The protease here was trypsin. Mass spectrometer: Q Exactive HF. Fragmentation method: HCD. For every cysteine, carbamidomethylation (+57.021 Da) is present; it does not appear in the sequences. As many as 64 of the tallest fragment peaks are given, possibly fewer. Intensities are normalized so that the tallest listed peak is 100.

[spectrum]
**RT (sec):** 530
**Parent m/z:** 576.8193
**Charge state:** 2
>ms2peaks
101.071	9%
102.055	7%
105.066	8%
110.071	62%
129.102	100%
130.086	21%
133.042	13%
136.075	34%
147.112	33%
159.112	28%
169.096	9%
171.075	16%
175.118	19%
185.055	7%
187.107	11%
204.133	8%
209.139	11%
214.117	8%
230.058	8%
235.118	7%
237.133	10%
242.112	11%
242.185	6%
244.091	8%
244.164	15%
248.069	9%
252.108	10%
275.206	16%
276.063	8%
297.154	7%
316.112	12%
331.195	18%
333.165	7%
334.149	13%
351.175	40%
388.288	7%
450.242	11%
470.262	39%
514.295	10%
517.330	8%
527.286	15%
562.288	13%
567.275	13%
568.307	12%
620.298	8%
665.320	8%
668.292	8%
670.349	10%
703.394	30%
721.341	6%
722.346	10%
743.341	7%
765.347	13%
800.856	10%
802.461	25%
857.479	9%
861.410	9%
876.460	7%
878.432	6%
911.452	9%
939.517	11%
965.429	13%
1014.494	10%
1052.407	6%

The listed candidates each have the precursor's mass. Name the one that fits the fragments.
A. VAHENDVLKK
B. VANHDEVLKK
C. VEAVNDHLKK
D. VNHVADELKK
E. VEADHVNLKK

Candidate D: VNHVADELKK. b and y ions matched to peaks: 6 for A, 6 for B, 6 for C, 14 for D and 6 for E.

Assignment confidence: 99%
Fragment matches:
102.055  imm(E)
110.071  imm(H)
129.102  y1-H2O
130.086  y1-NH3
147.112  y1
209.139  int(HV-CO)
214.117  b2
237.133  int(HV)
242.185  int(LK)
252.108  int(NH)
275.206  y2
316.112  int(ADE)
333.165  b3-H2O
334.149  b3-NH3
351.175  b3
388.288  y3
450.242  b4
470.262  y8^2
517.330  y4
527.286  y9^2
568.307  parent-NH3^2
703.394  y6
765.347  b7
802.461  y7
861.410  b8-NH3
878.432  b8
939.517  y8